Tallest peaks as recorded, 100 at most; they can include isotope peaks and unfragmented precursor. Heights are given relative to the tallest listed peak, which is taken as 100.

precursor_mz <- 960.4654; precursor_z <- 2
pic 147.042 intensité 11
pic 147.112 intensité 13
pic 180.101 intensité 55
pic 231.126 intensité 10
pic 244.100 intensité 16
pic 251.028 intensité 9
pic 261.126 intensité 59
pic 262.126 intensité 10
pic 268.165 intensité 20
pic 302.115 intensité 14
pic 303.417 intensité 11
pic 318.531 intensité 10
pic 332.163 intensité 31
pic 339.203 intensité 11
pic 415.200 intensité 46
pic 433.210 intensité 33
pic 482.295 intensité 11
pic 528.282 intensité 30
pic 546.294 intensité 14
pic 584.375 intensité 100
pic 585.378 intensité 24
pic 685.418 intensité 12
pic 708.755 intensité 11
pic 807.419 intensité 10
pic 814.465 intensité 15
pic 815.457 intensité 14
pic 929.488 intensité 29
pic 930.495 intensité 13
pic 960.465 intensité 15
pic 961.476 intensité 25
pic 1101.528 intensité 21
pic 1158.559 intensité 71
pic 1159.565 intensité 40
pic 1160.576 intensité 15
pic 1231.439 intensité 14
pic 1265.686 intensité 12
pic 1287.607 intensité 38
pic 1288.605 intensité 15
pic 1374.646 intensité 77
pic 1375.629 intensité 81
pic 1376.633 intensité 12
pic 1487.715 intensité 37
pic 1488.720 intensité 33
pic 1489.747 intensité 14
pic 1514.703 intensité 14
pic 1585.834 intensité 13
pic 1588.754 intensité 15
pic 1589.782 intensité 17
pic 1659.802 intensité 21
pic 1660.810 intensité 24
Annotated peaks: y1 = 147.11 | b2 = 261.13 | b2 isotope = 262.13 | b3-CH4SO = 268.17 | b3 = 332.16 | internal PLQ = 339.20 | b4-H2O = 415.20 | b4 = 433.21 | b5-CH4SO = 482.30 | b5-H2O = 528.28 | b5 = 546.29 | y5 = 584.38 | y5 isotope = 585.38 | y6 = 685.42 | y7 = 814.47 | y8 = 929.49 | y8 isotope = 930.50 | precursor++ = 960.47 | y10 = 1101.53 | y11 = 1158.56 | y11 isotope = 1159.57 | y11 2nd isotope = 1160.58 | y12 = 1287.61 | y12 isotope = 1288.61 | y13 = 1374.65 | y14 = 1487.72 | y14 isotope = 1488.72 | y15 = 1588.75 | y16 = 1659.80 | y16 isotope = 1660.81
Match: LM[Oxidation]ATLSEGGDDETPLQVK
Posterior probability: 0.99
Error: -1.6 ppm; Matched intensity: 71%; Bonds covered: 12 of 17; Neutral mass: 1918.916 Da

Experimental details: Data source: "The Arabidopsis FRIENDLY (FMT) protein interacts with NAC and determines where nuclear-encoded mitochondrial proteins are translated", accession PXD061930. The biological source of the sample is Arabidopsis thaliana. The study asks which proteins are near the Arabidopsis FRIENDLY (FMT) protein during translation, using TurboID proximity labelling. Seedlings expressing Turbo-FMT or the Turbo-YFP control were labelled with biotin, with or without prior cycloheximide to block translation. Biotinylated proteins were purified and identified by LC-MS/MS. Sample conditions: material: seedlings; time: 8 days growth, 6 h biotin labelling; medium: liquid medium; extract: streptavidin-purified biotinylated proteins, on-bead trypsin digest. Protease: trypsin. Mass spectrometer: Q Exactive Plus.